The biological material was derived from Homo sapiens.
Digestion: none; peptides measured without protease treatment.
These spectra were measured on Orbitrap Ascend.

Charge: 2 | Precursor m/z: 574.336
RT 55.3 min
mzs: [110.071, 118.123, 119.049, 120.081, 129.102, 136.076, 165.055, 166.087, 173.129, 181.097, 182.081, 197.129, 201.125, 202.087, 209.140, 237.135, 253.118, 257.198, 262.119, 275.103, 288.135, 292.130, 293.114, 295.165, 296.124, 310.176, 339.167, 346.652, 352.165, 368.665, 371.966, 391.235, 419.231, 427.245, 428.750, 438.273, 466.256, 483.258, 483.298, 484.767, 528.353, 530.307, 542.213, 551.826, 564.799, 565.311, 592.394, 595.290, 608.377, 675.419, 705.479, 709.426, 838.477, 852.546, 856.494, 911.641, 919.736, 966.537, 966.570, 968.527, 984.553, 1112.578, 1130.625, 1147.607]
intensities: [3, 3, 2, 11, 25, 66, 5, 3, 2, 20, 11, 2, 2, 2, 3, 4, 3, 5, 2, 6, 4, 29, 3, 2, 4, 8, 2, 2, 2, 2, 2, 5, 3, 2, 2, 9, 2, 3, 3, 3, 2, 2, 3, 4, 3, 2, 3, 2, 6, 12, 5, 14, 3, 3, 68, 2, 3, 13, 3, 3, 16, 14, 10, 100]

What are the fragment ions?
{"y1 +Y": 182.081, "y2 +N": 296.124, "b2 +KK": 257.198, "b5 +VHV": 592.394, "b6 +I": 705.479, "b7 +F": 852.546, "imm(H)": 110.071, "imm(F)": 120.081, "imm(Y)": 136.076}

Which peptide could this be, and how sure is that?
KKVHVIFNY
Conf.: firm, 99%

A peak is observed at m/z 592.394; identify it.
The annotation at m/z 592.394 is b5, which stands for the first 5 residues (KKVHV), charge 1+.